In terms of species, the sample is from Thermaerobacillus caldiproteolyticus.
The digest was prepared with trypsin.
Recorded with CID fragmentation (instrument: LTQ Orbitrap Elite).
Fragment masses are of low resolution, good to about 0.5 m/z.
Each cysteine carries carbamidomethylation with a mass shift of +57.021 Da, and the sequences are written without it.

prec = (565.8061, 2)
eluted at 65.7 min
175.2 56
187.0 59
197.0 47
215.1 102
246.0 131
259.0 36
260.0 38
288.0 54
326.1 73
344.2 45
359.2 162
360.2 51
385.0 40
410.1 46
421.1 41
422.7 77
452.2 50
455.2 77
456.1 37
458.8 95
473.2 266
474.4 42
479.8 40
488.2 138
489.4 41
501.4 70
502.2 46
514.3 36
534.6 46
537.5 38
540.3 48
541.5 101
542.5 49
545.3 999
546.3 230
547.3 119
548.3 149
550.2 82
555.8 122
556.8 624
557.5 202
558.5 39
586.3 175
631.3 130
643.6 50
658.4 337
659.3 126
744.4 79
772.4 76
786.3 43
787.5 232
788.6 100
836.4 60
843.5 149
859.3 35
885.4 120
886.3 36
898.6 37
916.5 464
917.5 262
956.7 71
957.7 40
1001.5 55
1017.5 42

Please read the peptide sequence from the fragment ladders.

For precursor m/z 565.8061 and charge 2+: neutral mass 1129.598 Da.

Start at 19.018 (water plus a proton) and follow the y series from the C-terminus:
y1 175.2: +156.2 = R
y2 246.0: +70.8 = A
y3 359.2: +113.2 = L/I
y4 488.2: +129.0 = E
y5 545.3: +57.1 = G
y6 658.4: +113.1 = L/I
y7 787.5: +129.1 = E
y8 916.5: +129.0 = E
y9 1017.5: +101.0 = T
Going from the last y ion to the whole peptide (MH+): 113.1 = L/I

b series read N-terminus first; origin at a proton (1.007):
b2 215.1: +214.1 = possibly D + V, or L/I + T
b3 344.2: +129.1 = E
b4 473.2: +129.0 = E
b5 586.3: +113.1 = L/I
b(n) 772.4: +186.1 = possibly W, or A + D, or E + G, or S + V
b(n) 885.4: +113.0 = L/I
Beyond the last b ion, up to the whole peptide (MH+, less water): 227.2 = possibly A + R, or K/Q + V, or L/I + N

The match is the peptide LTEELGELAR. Its calculated mass is 1129.598 Da. These steps cannot tell L from I.

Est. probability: 99%
Matched peaks: 175.2 [y1]; 187.0 [a2]; 215.1 [b2]; 246.0 [y2]; 326.1 [b3-H2O]; 344.2 [b3]; 359.2 [y3]; 360.2 [y3 isotope]; 455.2 [b4-H2O]; 458.8 [y8 2+]; 473.2 [b4]; 488.2 [y4]; 545.3 [y5]; 546.3 [y5 isotope]; 556.8 [prec-H2O 2+]; 586.3 [b5]; 658.4 [y6]; 659.3 [y6 isotope]; 744.4 [a7]; 772.4 [b7]; 787.5 [y7]; 788.6 [y7 isotope]; 885.4 [b8]; 886.3 [b8 isotope]; 916.5 [y8]; 917.5 [y8 isotope]; 1017.5 [y9]